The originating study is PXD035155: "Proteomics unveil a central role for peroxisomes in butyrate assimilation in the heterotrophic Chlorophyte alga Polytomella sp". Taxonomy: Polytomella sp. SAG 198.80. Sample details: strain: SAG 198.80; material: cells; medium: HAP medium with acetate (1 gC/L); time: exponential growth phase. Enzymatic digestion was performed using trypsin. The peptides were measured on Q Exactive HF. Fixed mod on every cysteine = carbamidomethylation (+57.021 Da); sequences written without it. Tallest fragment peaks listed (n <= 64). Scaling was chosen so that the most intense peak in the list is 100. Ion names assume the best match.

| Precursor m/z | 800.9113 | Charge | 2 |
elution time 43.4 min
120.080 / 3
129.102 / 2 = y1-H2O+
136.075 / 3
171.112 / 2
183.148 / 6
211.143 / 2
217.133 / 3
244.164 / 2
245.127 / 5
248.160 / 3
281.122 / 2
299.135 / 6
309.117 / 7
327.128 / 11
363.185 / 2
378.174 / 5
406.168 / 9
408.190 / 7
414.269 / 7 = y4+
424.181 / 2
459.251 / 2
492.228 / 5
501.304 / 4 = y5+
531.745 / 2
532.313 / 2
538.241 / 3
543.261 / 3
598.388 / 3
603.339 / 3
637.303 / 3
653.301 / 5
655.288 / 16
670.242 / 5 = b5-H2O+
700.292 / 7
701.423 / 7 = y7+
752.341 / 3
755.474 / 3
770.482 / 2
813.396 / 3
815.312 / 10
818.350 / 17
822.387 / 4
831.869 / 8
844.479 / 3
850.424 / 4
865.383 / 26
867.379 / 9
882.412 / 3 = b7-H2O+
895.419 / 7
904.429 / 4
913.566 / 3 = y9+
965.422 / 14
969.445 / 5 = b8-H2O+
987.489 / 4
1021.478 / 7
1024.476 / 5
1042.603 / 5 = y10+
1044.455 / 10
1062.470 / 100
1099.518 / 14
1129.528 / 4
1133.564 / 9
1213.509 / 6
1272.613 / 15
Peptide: QEWDEIVSLSPVAK
Chance of being right: 0.90
Modified residues: none | Precursor error: -4.0 ppm | Matched intensity: 9% | Cleavages seen: 5 of 13 | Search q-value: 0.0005